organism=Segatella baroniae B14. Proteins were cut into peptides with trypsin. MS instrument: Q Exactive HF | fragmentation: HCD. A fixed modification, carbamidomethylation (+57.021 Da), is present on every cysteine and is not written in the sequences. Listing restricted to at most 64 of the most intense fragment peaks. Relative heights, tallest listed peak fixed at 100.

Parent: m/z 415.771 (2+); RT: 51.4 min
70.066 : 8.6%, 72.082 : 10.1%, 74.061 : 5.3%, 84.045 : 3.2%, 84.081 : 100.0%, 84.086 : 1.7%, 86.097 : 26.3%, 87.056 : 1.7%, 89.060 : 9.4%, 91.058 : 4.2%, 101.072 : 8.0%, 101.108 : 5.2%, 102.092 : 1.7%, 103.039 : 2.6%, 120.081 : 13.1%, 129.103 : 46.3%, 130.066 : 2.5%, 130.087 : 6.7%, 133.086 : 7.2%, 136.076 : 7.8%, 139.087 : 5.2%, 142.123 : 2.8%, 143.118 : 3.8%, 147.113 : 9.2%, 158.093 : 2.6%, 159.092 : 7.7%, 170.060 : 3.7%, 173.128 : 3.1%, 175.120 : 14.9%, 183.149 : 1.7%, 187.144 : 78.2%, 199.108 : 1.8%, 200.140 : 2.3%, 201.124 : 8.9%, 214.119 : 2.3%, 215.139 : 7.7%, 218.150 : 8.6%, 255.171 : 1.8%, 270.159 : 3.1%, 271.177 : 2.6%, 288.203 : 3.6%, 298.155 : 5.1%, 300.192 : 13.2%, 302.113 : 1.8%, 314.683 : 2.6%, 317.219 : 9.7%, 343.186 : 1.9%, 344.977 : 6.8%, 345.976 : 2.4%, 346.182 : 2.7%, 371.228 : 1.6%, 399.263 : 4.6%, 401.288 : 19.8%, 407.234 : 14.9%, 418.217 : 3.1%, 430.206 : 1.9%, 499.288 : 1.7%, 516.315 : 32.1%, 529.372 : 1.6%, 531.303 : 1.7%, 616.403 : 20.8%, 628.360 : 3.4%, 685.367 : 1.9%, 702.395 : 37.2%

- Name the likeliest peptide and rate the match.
  1. TISLVVAK - firm, 98%

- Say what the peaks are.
  147.113 [y1]; 218.150 [y2]; 317.219 [y3]; 529.372 [y5]; 616.403 [y6]; 215.139 [b2]; 129.103 [y1-H2O]; 130.087 [y1-NH3]; 200.140 [y2-H2O]; 201.124 [y2-NH3]; 300.192 [y3-NH3]; 399.263 [y4-NH3]; 74.061 [a1]; 187.144 [a2]; 72.082 [Imm-V]; 84.081 [Imm-K-NH3]; 86.097 [Imm-L/I]; 101.108 [Imm-K]